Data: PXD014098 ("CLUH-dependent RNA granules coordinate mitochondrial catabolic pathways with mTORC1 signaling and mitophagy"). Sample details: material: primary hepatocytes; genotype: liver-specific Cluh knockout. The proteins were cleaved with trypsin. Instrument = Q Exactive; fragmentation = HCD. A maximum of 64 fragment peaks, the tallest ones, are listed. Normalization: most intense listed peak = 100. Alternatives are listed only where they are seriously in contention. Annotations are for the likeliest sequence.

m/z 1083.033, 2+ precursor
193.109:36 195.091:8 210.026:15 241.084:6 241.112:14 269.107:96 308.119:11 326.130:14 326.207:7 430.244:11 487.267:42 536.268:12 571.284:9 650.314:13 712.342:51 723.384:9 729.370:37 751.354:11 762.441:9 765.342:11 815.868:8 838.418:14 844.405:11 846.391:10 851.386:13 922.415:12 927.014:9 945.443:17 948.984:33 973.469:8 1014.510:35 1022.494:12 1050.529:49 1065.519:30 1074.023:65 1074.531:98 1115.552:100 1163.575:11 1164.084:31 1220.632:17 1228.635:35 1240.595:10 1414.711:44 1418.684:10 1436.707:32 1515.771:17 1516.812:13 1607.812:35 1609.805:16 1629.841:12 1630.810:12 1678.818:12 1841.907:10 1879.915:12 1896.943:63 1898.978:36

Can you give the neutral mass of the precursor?
2164.051 Da, obtained as 2 × (m/z − 1.00728).

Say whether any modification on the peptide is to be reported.
None.

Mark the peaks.
1115.552 -> y10 | 1074.531 -> precursor-NH3++ | 269.107 -> b2 | 1074.023 -> precursor-H2O++ | 1896.943 -> y17 | 712.342 -> y6-NH3 | 1050.529 -> b9 | 1414.711 -> y12 | 487.267 -> y4 | 729.370 -> y6 | 1014.510 -> y18++ | 1228.635 -> y11 | 948.984 -> y17++ | 1436.707 -> b13 | 1220.632 -> b11 | 1515.771 -> y13 | 945.443 -> y8 | 326.130 -> b3 | 241.112 -> a2 | 650.314 -> b6 | 536.268 -> b5 | 1678.818 -> b15 | 1879.915 -> y17-NH3 | 430.244 -> y3 | 751.354 -> b7 | 844.405 -> y7 | 308.119 -> b3-H2O | 1418.684 -> b13-H2O

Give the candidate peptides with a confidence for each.
HMGPLNTWIGLTDQNGPWK
Est. probability: 99%

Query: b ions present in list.
b2, b3, b5, b6, b7, b9, b11, b13 and b15.

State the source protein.
Asialoglycoprotein receptor 1 (Asgr1, P34927), residues 203 to 221.

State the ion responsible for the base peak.
m/z: 1115.552 | Ion: y10 | Description: the last 10 residues (GLTDQNGPWK), charge 1+